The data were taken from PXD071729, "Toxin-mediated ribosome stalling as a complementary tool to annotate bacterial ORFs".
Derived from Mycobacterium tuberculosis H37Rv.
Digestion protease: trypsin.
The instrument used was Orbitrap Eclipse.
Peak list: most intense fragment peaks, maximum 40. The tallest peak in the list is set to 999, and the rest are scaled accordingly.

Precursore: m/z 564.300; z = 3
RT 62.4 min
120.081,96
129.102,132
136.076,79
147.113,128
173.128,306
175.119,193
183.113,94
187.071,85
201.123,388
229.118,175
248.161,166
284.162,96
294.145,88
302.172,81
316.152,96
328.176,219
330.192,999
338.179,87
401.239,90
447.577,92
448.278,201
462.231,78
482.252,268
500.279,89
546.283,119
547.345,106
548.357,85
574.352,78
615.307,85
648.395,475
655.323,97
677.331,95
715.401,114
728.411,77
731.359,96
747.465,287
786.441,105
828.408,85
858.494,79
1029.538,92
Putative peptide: VESIADGGSQVTVTVTK, confident, 99%
Molecular formula: C71H123N19O28
Bond coverage: 10 of 16
From protein: Dihydrolipoyl dehydrogenase (lpdC, P9WHH9)
Order not fixed by the main ion series: V1-E2, I4-A5, G7-Q10, T14-V15
Assigned peaks: 129.102: y1-H2O | 147.113: y1 | 201.123: a2 | 229.118: b2 | 248.161: y2 | 284.162: int. TVT-H2O | 302.172: int. TVT | 316.152: b3 | 401.239: int. VTVT | 448.278: y4 | 500.279: b5 | 547.345: y5 | 615.307: b6 | 648.395: y6 | 747.465: y7 | 858.494: y8-NH3